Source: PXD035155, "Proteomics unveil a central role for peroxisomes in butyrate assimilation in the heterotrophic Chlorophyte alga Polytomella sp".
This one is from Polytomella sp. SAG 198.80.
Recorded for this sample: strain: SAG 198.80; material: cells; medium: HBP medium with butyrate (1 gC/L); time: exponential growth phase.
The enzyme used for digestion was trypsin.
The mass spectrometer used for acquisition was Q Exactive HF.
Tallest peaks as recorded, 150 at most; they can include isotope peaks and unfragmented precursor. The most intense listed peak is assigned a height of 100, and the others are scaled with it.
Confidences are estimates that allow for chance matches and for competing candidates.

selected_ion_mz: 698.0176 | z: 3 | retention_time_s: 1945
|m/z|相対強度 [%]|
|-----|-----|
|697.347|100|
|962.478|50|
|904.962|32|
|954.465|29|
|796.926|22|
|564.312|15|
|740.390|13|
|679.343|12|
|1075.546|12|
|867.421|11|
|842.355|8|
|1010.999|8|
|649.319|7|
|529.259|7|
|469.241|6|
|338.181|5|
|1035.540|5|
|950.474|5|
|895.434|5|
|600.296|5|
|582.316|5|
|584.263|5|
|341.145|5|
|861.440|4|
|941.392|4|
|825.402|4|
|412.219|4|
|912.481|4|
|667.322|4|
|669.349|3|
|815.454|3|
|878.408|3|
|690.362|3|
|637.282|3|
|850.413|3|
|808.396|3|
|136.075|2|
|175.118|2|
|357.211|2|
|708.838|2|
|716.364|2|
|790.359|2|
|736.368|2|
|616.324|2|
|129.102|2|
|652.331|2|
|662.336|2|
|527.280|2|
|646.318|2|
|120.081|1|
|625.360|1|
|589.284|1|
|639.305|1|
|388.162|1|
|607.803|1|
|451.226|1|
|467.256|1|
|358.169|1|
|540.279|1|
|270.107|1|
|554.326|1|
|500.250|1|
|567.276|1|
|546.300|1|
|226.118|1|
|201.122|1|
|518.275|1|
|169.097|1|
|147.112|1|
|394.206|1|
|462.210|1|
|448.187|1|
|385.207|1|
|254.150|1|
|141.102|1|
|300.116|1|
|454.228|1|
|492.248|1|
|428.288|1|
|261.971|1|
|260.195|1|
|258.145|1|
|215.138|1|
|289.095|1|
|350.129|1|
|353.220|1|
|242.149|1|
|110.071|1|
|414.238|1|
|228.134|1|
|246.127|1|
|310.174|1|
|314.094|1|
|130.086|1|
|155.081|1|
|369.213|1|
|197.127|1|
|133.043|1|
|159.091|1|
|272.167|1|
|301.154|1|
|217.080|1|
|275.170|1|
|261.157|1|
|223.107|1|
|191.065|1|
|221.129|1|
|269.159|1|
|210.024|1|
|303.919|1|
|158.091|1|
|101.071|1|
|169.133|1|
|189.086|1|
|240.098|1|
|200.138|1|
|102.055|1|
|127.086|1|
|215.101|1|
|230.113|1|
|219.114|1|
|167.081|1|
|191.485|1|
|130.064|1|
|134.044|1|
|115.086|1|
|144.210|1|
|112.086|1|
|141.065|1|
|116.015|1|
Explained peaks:
y1 175.118
y5 679.343
y6 808.396
y7++ 454.228
y9 1075.546
y10++ 616.324
y12++ 740.390
y13++ 796.926
y14++ 861.440
y15++ 904.962
y16++ 962.478
y17++ 1010.999
b2 169.097
b16++ 895.434
y1-NH3 158.091
y10-NH3++ 607.803
b9-H2O++ 500.250
b17-H2O++ 950.474
a2 141.102
internal SE-CO 189.086
internal IT-H2O 197.127
internal IT 215.138
internal SE 217.080
internal TQ 230.113
internal PDS 300.116
imm. Q 101.071
imm. E 102.055
imm. R-NH3 112.086
imm. F 120.081
Proposed peptide: APDSEITFRPAVEQFTQR
Probability correct: 99%
Modifications: none
Theoretical neutral mass: 2091.0385 Da
Precursor error: -3.6 ppm
Share of listed intensity explained: 37%
Bond coverage: 13 of 17
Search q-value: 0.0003
Protein: Cytochrome P450 (PPAR00522_LOCUS15982, A0A7S0VC43)
Residues: 117-134
Neutral mass: 2091.031 Da
Order not shown by the fragments: T7-F8, P10-A11, Q14-T16